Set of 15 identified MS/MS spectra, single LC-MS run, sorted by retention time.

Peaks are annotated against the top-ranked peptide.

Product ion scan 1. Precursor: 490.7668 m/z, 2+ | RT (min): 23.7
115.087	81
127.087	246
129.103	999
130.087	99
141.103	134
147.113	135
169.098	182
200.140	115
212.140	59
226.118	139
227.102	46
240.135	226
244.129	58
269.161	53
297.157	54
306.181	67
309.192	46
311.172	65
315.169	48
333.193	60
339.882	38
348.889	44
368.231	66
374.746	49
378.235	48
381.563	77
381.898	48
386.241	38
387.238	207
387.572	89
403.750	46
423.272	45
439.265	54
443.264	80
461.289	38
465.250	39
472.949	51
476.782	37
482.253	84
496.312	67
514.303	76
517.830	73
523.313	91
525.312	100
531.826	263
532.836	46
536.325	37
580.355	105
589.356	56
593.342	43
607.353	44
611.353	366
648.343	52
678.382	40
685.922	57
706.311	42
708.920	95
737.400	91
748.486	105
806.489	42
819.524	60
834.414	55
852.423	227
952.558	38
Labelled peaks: [(147.113, "y1"), (333.193, "y2"), (461.289, "y3"), (737.400, "y5"), (852.423, "y6"), (244.129, "b2"), (648.343, "b5"), (834.414, "b6"), (129.103, "y1-H2O"), (130.087, "y1-NH3"), (226.118, "b2-H2O"), (227.102, "b2-NH3"), (482.253, "precursor-NH3(2+)")]
Assignment: KDFEKWK
Chance of being right: 98%
PTMs: none; Explained intensity: 33%; Cleavages seen: 5 of 6; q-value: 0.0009

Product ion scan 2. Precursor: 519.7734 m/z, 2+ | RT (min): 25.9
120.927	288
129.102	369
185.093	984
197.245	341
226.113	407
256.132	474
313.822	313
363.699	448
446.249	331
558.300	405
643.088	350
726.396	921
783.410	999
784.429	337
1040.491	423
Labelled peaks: [(558.300, "y6"), (726.396, "y8"), (363.699, "y8(2+)"), (783.410, "y9"), (185.093, "b2"), (256.132, "b3")]
Assignment: (+42.01)-AAAGPAAGASPR
Chance of being right: 90%
PTMs: acetylation on the N-terminus; Explained intensity: 57%; Cleavages seen: 4 of 11; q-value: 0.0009

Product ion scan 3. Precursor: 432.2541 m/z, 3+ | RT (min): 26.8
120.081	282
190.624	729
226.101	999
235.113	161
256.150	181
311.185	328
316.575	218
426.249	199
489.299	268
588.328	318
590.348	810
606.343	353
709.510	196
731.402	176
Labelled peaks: [(489.299, "y3"), (590.348, "y4"), (311.185, "b3"), (606.343, "b6"), (588.328, "b6-H2O"), (426.249, "precursor-H2O(3+)")]
Assignment: GRPPPTVTWRK
Chance of being right: 90%
PTMs: none; Explained intensity: 44%; Cleavages seen: 4 of 10; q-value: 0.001

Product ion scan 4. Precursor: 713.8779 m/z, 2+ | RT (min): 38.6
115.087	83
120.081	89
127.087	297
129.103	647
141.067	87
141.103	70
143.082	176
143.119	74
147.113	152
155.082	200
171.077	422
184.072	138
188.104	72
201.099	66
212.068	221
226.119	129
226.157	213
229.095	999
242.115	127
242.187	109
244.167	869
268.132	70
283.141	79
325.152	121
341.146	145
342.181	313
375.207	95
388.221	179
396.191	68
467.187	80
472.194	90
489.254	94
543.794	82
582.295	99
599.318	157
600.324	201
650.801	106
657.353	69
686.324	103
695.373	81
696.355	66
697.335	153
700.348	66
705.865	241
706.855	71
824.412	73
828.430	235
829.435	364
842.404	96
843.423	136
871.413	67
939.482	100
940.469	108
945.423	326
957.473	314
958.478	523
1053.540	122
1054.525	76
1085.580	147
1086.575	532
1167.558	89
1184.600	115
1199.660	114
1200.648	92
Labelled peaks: [(147.113, "y1"), (244.167, "y2"), (375.207, "y3"), (489.254, "y4"), (828.430, "y7"), (957.473, "y8"), (1085.580, "y9"), (229.095, "b2"), (342.181, "b3"), (599.318, "b5"), (129.103, "y1-H2O"), (226.157, "y2-H2O"), (697.335, "y6-H2O"), (212.068, "b2-NH3"), (325.152, "b3-NH3"), (582.295, "b5-NH3"), (695.373, "b6-NH3"), (201.099, "a2"), (341.146, "int PEN")]
Assignment: NNLKELPENMPK
Chance of being right: 99%
PTMs: none; Explained intensity: 44%; Cleavages seen: 8 of 11; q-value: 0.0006

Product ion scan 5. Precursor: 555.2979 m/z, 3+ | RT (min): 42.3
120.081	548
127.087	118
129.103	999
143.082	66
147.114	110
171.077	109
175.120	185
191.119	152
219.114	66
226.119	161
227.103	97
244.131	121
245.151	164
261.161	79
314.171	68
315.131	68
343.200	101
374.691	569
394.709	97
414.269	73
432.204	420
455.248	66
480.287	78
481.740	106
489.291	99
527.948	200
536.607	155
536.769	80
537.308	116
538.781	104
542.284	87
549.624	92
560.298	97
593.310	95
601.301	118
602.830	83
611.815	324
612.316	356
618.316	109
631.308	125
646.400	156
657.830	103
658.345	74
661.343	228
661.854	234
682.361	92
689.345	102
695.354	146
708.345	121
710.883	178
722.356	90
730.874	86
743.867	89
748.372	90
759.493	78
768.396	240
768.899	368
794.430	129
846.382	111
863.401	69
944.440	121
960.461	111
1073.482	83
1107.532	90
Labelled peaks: [(175.120, "y1"), (489.291, "y4"), (245.151, "y4(2+)"), (748.372, "y7"), (374.691, "y7(2+)"), (863.401, "y8"), (432.204, "y8(2+)"), (481.740, "y9(2+)"), (611.815, "y11(2+)"), (661.343, "y12(2+)"), (710.883, "y13(2+)"), (768.396, "y14(2+)"), (244.131, "b2"), (343.200, "b3"), (846.382, "y8-NH3"), (226.119, "b2-H2O"), (227.103, "b2-NH3"), (549.624, "precursor-NH3(3+)"), (261.161, "int FL"), (314.171, "int DVV"), (120.081, "F immonium"), (612.316, "y11(2+) 13C"), (768.899, "y14(2+) 13C")]
Assignment: KDVVFLVDGSDGTRR
Chance of being right: 99%
PTMs: none; Explained intensity: 47%; Cleavages seen: 9 of 14; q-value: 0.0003

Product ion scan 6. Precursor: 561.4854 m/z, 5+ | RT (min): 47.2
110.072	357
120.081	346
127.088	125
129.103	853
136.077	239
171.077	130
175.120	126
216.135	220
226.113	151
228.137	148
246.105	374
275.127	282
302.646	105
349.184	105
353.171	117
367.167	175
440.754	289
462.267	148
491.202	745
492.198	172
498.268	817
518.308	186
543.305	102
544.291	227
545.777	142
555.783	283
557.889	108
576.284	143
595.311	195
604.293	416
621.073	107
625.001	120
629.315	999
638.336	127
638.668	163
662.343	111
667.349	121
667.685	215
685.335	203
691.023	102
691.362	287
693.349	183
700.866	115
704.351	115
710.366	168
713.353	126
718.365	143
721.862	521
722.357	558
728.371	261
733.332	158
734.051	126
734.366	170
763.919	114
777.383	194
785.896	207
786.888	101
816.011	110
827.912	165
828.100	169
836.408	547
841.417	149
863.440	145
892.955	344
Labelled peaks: [(175.120, "y1"), (349.184, "y3"), (462.267, "y4"), (440.754, "y7(2+)"), (498.268, "y8(2+)"), (555.783, "y9(2+)"), (629.315, "y10(2+)"), (693.349, "y11(2+)"), (721.862, "y12(2+)"), (785.896, "y13(2+)"), (836.408, "y14(2+)"), (892.955, "y15(2+)"), (638.336, "y16(3+)"), (667.349, "y17(3+)"), (691.023, "y18(3+)"), (734.051, "y19(3+)"), (275.127, "b2"), (491.202, "b4"), (246.105, "b4(2+)"), (604.293, "b5"), (302.646, "b5(2+)"), (733.332, "b6"), (367.167, "b6(2+)"), (713.353, "y12-NH3(2+)"), (777.383, "y13-NH3(2+)"), (557.889, "precursor-H2O(5+)"), (216.135, "int SK"), (110.072, "H immonium"), (120.081, "F immonium"), (136.077, "Y immonium"), (638.668, "y16(3+) 13C"), (667.685, "y17(3+) 13C")]
Assignment: HHTDLEASKITQGQFDDRYVLSSR
Chance of being right: 99%
PTMs: none; Explained intensity: 61%; Cleavages seen: 18 of 23; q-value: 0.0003

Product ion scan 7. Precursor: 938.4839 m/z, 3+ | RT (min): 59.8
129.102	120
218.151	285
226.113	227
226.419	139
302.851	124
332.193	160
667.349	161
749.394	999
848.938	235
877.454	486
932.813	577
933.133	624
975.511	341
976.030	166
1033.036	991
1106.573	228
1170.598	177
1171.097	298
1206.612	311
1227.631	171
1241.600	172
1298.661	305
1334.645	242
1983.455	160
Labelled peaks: [(218.151, "y2"), (332.193, "y3"), (749.394, "y7"), (848.938, "b14(2+)"), (877.454, "b15(2+)"), (975.511, "b17(2+)"), (1033.036, "b18(2+)"), (1106.573, "b19(2+)"), (1170.598, "b20(2+)"), (1241.600, "b22(2+)"), (1298.661, "b23(2+)"), (129.102, "y1-H2O"), (932.813, "precursor-NH3(3+)"), (1171.097, "b20(2+) 13C")]
Assignment: RHC(+57.02)AVLYNVRLDQAGPVDFQAANAK
Chance of being right: 90%
PTMs: carbamidomethylation on C3; Explained intensity: 70%; Cleavages seen: 8 of 24; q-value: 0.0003

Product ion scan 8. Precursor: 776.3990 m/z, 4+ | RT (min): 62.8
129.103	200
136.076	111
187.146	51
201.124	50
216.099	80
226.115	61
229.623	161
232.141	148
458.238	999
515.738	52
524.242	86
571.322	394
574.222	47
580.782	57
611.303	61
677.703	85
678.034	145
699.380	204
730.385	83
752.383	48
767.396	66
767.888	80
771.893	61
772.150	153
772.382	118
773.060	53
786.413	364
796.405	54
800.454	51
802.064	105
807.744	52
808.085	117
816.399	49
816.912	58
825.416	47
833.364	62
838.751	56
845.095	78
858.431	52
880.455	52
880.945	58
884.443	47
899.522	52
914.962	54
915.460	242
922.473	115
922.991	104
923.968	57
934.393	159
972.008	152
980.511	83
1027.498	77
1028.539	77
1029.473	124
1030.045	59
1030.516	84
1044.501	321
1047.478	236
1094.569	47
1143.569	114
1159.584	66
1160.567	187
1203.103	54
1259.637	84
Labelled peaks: [(232.141, "y2"), (458.238, "y4"), (229.623, "y4(2+)"), (571.322, "y5"), (699.380, "y6"), (786.413, "y7"), (915.460, "y8"), (1044.501, "y9"), (1143.569, "y10"), (858.431, "y15(2+)"), (922.473, "y16(2+)"), (972.008, "y17(2+)"), (574.222, "b5"), (934.393, "b9"), (1047.478, "b10"), (524.242, "b10(2+)"), (1160.567, "b11"), (580.782, "b11(2+)"), (1259.637, "b12"), (816.399, "b15(2+)"), (880.455, "b16(2+)"), (923.968, "b17(2+)"), (980.511, "b18(2+)"), (1030.045, "b19(2+)"), (1094.569, "b20(2+)"), (773.060, "b21(3+)"), (802.064, "b22(3+)"), (1029.473, "b10-H2O"), (914.962, "b17-H2O(2+)"), (771.893, "precursor-H2O(4+)"), (772.150, "precursor-NH3(4+)"), (201.124, "int SL"), (216.099, "int SQ"), (136.076, "Y immonium")]
Assignment: YGTDHTSATLIVKDEKSLVEESQLPEGR
Chance of being right: 99%
PTMs: none; Explained intensity: 70%; Cleavages seen: 17 of 27; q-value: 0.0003

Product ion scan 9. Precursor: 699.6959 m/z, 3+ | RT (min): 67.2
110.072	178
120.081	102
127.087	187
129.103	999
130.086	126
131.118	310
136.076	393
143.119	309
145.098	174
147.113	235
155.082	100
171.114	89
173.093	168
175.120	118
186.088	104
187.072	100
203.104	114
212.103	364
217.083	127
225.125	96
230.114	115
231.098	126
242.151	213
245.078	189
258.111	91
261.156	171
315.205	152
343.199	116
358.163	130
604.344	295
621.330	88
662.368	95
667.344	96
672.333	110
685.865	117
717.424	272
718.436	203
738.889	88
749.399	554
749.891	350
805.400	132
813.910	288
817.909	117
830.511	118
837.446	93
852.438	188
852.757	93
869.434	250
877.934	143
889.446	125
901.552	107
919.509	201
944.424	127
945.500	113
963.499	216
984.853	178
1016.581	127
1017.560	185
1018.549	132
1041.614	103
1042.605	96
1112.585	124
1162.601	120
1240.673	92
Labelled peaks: [(147.113, "y1"), (261.156, "y2"), (1240.673, "y10"), (749.399, "y13(2+)"), (813.910, "y14(2+)"), (877.934, "y15(2+)"), (173.093, "b2"), (230.114, "b3"), (343.199, "b4"), (129.103, "y1-H2O"), (130.086, "y1-NH3"), (805.400, "y14-NH3(2+)"), (869.434, "y15-NH3(2+)"), (155.082, "b2-H2O"), (212.103, "b3-H2O"), (145.098, "a2"), (315.205, "a4"), (258.111, "int EGA"), (120.081, "F immonium"), (136.076, "Y immonium")]
Assignment: ATGLQEGAEYEFRVTALNK
Chance of being right: 90%
PTMs: none; Explained intensity: 42%; Cleavages seen: 8 of 18; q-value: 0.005

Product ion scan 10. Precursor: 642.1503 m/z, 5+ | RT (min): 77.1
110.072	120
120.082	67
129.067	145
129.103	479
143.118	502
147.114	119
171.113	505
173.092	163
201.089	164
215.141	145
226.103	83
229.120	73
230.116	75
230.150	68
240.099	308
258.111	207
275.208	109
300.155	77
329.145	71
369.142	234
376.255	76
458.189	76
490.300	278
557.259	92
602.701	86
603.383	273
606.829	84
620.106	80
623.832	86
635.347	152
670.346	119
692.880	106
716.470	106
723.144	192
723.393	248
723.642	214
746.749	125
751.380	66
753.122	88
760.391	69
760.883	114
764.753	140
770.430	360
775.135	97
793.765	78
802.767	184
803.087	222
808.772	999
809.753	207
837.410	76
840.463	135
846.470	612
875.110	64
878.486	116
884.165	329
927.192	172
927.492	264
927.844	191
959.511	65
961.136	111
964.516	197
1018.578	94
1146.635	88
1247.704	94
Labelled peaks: [(147.114, "y1"), (275.208, "y2"), (376.255, "y3"), (490.300, "y4"), (603.383, "y5"), (716.470, "y6"), (1018.578, "y9"), (1146.635, "y10"), (1247.704, "y11"), (692.880, "y12(2+)"), (129.103, "y1-H2O"), (110.072, "H immonium")]
Assignment: LAEQELLDATERVQLLHTQNTSLINTKK
Chance of being right: 90%
PTMs: none; Explained intensity: 17%; Cleavages seen: 10 of 27; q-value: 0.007

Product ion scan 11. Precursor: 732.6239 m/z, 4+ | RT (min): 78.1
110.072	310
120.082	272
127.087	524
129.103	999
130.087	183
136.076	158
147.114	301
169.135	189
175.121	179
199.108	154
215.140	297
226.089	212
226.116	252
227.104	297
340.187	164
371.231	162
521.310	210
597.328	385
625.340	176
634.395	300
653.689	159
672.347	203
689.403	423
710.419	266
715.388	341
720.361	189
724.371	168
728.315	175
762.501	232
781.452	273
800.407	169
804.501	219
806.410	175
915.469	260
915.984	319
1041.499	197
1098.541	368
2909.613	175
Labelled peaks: [(147.114, "y1"), (521.310, "y4"), (634.395, "y5"), (804.501, "y7"), (915.469, "y17(2+)"), (371.231, "b3"), (597.328, "b5"), (710.419, "b6"), (781.452, "b7"), (1098.541, "b10"), (129.103, "y1-H2O"), (130.087, "y1-NH3"), (340.187, "int IEP"), (110.072, "H immonium"), (120.082, "F immonium")]
Assignment: KIEPELASDDPVTSHDSSTNGLINFIK
Chance of being right: 90%
PTMs: none; Explained intensity: 47%; Cleavages seen: 9 of 26; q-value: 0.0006

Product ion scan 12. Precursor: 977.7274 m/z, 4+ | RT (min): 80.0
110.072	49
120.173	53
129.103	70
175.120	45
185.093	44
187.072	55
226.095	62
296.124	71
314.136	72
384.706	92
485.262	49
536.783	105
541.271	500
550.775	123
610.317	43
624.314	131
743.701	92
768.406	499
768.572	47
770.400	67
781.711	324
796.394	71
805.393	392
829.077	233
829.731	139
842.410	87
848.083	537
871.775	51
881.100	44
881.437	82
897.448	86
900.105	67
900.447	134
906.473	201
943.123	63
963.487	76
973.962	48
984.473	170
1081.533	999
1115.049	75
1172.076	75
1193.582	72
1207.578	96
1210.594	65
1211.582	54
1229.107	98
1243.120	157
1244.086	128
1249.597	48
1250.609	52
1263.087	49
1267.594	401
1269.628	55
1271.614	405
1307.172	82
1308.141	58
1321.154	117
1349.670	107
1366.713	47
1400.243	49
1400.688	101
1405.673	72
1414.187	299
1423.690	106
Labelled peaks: [(175.120, "y1"), (768.406, "y6"), (384.706, "y6(2+)"), (897.448, "y7"), (984.473, "y8"), (1081.533, "y9"), (541.271, "y9(2+)"), (1210.594, "y10"), (1267.594, "y11"), (1423.690, "y13"), (1249.597, "y23(2+)"), (906.473, "b8"), (963.487, "b9"), (550.775, "b10(2+)"), (624.314, "b11(2+)"), (1115.049, "b19(2+)"), (743.701, "b19(3+)"), (1172.076, "b20(2+)"), (781.711, "b20(3+)"), (1207.578, "b21(2+)"), (805.393, "b21(3+)"), (1243.120, "b22(2+)"), (829.077, "b22(3+)"), (1271.614, "b23(2+)"), (848.083, "b23(3+)"), (1321.154, "b24(2+)"), (881.100, "b24(3+)"), (1349.670, "b25(2+)"), (900.105, "b25(3+)"), (1414.187, "b26(2+)"), (943.123, "b26(3+)"), (1405.673, "y13-H2O"), (1263.087, "b23-NH3(2+)"), (185.093, "int PS"), (187.072, "int GE"), (296.124, "int EPS-H2O"), (314.136, "int EPS"), (110.072, "H immonium"), (881.437, "b24(3+) 13C"), (900.447, "b25(3+) 13C")]
Assignment: YRVTGLTDGHFYEFRVSAENAAGVGEPSEPSVFYR
Chance of being right: 99%
PTMs: none; Explained intensity: 81%; Cleavages seen: 17 of 34; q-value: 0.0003

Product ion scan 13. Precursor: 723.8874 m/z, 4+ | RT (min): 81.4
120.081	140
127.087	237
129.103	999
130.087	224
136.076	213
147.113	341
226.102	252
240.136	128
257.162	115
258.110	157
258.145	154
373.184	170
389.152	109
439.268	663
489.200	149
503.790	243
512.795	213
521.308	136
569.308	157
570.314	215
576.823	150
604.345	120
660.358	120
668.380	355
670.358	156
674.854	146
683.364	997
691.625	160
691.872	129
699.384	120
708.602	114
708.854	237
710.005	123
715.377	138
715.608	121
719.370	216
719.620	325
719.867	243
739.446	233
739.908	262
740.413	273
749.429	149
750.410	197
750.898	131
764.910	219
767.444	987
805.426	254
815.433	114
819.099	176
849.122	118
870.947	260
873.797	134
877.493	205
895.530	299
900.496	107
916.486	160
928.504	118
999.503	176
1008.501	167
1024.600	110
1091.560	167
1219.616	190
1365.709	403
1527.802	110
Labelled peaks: [(147.113, "y1"), (439.268, "y7(2+)"), (570.314, "y9(2+)"), (1365.709, "y11"), (683.364, "y11(2+)"), (739.908, "y12(2+)"), (805.426, "y13(2+)"), (870.947, "y14(2+)"), (999.503, "y16(2+)"), (691.625, "y23(4+)"), (373.184, "b3"), (569.308, "b5"), (668.380, "b6"), (767.444, "b7"), (895.530, "b8"), (512.795, "b9(2+)"), (576.823, "b10(2+)"), (1527.802, "b13"), (1008.501, "b17(2+)"), (819.099, "b21(3+)"), (129.103, "y1-H2O"), (130.087, "y1-NH3"), (257.162, "y2-H2O"), (258.145, "y2-NH3"), (674.854, "y11-NH3(2+)"), (749.429, "b7-H2O"), (750.410, "b7-NH3"), (503.790, "b9-H2O(2+)"), (739.446, "a7"), (719.620, "precursor-NH3(4+)"), (258.110, "int EQ"), (389.152, "int EQM"), (489.200, "int PEFD"), (120.081, "F immonium"), (136.076, "Y immonium"), (691.872, "y23(4+) 13C"), (719.867, "precursor-NH3(4+) 13C"), (740.413, "y12(2+) 13C")]
Assignment: ESRPVVVKEQMMLPEFDLRGIYQK
Chance of being right: 99%
PTMs: none; Explained intensity: 73%; Cleavages seen: 15 of 23; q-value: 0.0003

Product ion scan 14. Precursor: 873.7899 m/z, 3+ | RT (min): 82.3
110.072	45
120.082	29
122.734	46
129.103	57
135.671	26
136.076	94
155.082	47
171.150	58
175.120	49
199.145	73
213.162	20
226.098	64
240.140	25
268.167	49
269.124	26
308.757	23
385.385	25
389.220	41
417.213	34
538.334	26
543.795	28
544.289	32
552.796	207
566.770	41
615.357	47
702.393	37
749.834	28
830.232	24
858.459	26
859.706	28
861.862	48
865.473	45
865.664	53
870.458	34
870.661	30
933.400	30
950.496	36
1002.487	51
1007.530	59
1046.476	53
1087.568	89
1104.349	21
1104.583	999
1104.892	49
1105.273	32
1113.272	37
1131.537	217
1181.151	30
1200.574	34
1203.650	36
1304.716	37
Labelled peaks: [(175.120, "y1"), (1007.530, "y9"), (1104.583, "y10"), (552.796, "y10(2+)"), (1203.650, "y11"), (199.145, "b2"), (615.357, "b6"), (1002.487, "b11"), (1131.537, "b12"), (1087.568, "y10-NH3"), (543.795, "y10-H2O(2+)"), (544.289, "y10-NH3(2+)"), (171.150, "a2"), (155.082, "int GP"), (213.162, "int VL"), (269.124, "int PGN"), (417.213, "int VYGP"), (136.076, "Y immonium")]
Assignment: VVYGPVSGGADELATVPGNTNYAVLR
Chance of being right: 90%
PTMs: none; Explained intensity: 64%; Cleavages seen: 8 of 25; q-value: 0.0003

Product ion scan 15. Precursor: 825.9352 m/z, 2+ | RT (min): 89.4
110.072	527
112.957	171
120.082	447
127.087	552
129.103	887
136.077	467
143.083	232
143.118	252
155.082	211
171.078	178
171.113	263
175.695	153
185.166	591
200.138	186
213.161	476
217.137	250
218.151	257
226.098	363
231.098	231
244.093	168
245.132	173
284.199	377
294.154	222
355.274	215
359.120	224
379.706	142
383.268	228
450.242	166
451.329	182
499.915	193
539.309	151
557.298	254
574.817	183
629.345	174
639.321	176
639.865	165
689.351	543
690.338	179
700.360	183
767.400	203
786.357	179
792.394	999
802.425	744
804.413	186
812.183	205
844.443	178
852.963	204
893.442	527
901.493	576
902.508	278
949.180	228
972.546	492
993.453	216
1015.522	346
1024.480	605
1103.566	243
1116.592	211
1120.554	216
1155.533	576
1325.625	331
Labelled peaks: [(218.151, "y2"), (792.394, "y7"), (893.442, "y8"), (1024.480, "y9"), (1155.533, "y10"), (1325.625, "y12"), (213.161, "b2"), (383.268, "b4"), (129.103, "y1-H2O"), (767.400, "y14-H2O(2+)"), (185.166, "a2"), (355.274, "a4"), (284.199, "int ILG"), (136.077, "Y immonium")]
Assignment: VILGLMMTPAQYDAK
Chance of being right: 99%
PTMs: none; Explained intensity: 36%; Cleavages seen: 8 of 14; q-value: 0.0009

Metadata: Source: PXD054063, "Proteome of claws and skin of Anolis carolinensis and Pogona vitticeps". Organisms in this study: Anolis carolinensis and Pogona vitticeps. The sample: material: back skin. Digestion of the proteins employed trypsin. Fragmentation: HCD; instrument: Orbitrap Exploris 480.